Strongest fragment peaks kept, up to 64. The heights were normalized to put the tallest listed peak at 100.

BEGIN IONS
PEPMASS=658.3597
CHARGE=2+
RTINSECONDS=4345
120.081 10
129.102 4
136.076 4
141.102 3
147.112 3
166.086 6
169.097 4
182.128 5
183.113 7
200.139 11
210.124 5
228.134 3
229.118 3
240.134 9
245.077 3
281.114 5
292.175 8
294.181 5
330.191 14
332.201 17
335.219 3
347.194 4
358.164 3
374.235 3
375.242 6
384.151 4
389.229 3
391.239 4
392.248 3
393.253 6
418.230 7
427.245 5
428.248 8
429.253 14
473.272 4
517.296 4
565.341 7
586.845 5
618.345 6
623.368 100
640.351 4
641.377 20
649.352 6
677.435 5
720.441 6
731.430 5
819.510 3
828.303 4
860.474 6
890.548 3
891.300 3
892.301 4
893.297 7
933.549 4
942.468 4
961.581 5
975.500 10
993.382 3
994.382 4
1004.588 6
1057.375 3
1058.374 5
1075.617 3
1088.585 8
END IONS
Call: QVIDELTVAAEK [confident]
Theoretical neutral mass: 1314.7031 Da
Explained intensity: 18%
Backbone bonds with an ion: 9 of 11
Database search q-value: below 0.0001
From protein: Hydrolase (Rv3626c, O06381)
Location: 39-50
Residues whose order the peaks leave open: Q1-V2, A10-E11
Peaks accounted for: y1 147.112, y3 347.194, y4 418.230, y5 517.296, y6 618.345, y7 731.430, y8 860.474, y9 975.500, y10 1088.585, b2 228.134, y1-H2O 129.102, b2-H2O 210.124, a2 200.139, precursor-H2O(2+) 649.352

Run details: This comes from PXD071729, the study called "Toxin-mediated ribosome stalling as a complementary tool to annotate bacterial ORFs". The specimen is from Mycobacterium tuberculosis H37Rv. Proteolytic enzyme: trypsin. Note that the instrument was Orbitrap Eclipse.